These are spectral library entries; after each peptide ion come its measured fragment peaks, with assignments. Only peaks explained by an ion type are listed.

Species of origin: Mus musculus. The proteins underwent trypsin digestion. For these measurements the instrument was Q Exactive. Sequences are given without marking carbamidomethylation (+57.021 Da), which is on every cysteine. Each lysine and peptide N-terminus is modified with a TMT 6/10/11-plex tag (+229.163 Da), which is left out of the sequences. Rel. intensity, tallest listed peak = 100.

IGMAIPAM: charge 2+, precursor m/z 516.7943
104.053 5 Imm-M
141.103 36 int(PA-28)
150.058 10 y1
169.098 55 int(PA)
221.096 15 y2
230.171 23 whole tag
315.259 2 a1
318.149 39 y3
343.253 8 b1
400.275 6 b2
503.324 5 a3
531.317 30 b3
574.359 13 a4
602.355 100 b4
687.446 21 a5
715.438 52 b5
How sure: secure